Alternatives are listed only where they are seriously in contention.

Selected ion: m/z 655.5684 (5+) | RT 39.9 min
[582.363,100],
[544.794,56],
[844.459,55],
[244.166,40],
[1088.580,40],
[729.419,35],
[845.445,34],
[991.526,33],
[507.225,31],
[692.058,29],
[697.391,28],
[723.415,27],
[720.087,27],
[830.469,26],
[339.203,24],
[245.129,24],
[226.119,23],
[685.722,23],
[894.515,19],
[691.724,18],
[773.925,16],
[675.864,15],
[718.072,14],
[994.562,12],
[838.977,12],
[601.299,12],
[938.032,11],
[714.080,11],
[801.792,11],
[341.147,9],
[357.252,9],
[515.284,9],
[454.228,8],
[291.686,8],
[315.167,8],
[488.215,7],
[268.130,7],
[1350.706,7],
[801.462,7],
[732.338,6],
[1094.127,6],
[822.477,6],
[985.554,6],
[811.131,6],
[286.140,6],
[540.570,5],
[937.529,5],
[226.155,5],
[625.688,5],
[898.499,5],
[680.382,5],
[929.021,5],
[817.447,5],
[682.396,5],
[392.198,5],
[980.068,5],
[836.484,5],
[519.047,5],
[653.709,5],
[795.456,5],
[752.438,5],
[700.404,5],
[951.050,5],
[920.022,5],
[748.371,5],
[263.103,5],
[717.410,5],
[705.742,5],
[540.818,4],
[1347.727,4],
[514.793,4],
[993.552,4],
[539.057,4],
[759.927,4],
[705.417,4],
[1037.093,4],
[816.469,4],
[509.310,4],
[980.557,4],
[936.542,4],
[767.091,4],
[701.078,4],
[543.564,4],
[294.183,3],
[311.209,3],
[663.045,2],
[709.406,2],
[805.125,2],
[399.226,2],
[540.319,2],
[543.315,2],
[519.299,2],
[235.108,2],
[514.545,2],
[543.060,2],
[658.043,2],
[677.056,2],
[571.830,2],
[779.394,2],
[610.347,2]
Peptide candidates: {"AKDTVYTKGRVMPVLKSPTIPFFDPQIPK": "high"}
Modified residues: none; Chemical formula: C153H245N37O40S; Calculated mass: 3272.7995 Da; Bond coverage: 18 of 28; Protein: Beta-casein (CSN2, P05814); Protein positions: 104-132; Neutral mass: 3272.806 Da
Fragment matches:
* 244.166 = y2
* 357.252 = y3
* 582.363 = y5
* 291.686 = y5++
* 697.391 = y6
* 844.459 = y7
* 991.526 = y8
* 1088.580 = y9
* 544.794 = y9++
* 685.722 = y18+++
* 315.167 = b3
* 515.284 = b5
* 779.394 = b7
* 610.347 = b11++
* 675.864 = b12++
* 773.925 = b14++
* 830.469 = b15++
* 894.515 = b16++
* 938.032 = b17++
* 625.688 = b17+++
* 658.043 = b18+++
* 1037.093 = b19++
* 691.724 = b19+++
* 729.419 = b20+++
* 226.155 = y2-H2O
* 929.021 = b17-H2O++
* 226.119 = internal-PQ
* 235.108 = internal-FD-CO
* 245.129 = internal-PF
* 263.103 = internal-FD
* 268.130 = internal-SPT-H2O
* 286.140 = internal-SPT
* 339.203 = internal-PQI
* 341.147 = internal-DPQ
* 392.198 = internal-PFF
* 399.226 = internal-SPTI
* 454.228 = internal-DPQI
* 488.215 = internal-FDPQ
* 507.225 = internal-PFFD
* 732.338 = internal-PFFDPQ
* 692.058 = b19+++ isotope

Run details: Source species: Homo sapiens. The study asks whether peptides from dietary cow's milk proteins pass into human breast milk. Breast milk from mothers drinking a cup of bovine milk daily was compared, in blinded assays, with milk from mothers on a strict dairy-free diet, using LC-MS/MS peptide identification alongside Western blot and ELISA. Conditions of this sample: material: breast milk. Digestion was done with trypsin. Precursor fragmentation: HCD.